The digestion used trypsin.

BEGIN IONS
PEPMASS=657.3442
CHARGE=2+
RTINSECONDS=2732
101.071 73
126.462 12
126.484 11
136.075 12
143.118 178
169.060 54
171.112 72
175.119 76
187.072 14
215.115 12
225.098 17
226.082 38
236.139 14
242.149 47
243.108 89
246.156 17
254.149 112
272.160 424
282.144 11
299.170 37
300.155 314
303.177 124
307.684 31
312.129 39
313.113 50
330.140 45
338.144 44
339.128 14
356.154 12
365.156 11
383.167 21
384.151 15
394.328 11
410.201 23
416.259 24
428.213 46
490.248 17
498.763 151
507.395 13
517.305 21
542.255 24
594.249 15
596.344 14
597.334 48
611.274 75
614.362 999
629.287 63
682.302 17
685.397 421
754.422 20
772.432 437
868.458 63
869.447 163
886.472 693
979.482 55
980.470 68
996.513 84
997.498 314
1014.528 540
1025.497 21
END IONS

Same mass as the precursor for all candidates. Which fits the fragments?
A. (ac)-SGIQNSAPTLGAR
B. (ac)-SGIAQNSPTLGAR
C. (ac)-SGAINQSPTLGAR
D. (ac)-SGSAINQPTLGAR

Candidate A. Series b and y, matched ions: 16 for A, 10 for B, 8 for C and 8 for D.

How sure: 0.99
Fragment annotation: 614.362 is y6; 886.472 is y9; 1014.528 is y10; 772.432 is y8; 272.160 is a3; 685.397 is y7; 997.498 is y10-NH3; 300.155 is b3; 143.118 is internal GI-CO; 869.447 is y9-NH3; 498.763 is y10-H2O++; 303.177 is y3; 243.108 is internal QN; 996.513 is y10-H2O; 175.119 is y1; 611.274 is b6-H2O; 101.071 is imm(Q); 171.112 is internal GI; 629.287 is b6; 868.458 is y9-H2O; 169.060 is b2-H2O; 597.334 is y6-NH3; 242.149 is internal IQ; 428.213 is b4; 330.140 is internal QNS; 312.129 is internal QNS-H2O; 299.170 is y6-NH3++; 307.684 is y6++; 416.259 is y4; 542.255 is b5; 410.201 is b4-H2O; 517.305 is y5; 754.422 is y8-H2O; 246.156 is y2; 187.072 is b2; 596.344 is y6-H2O; 215.115 is internal QN-CO; 282.144 is b3-H2O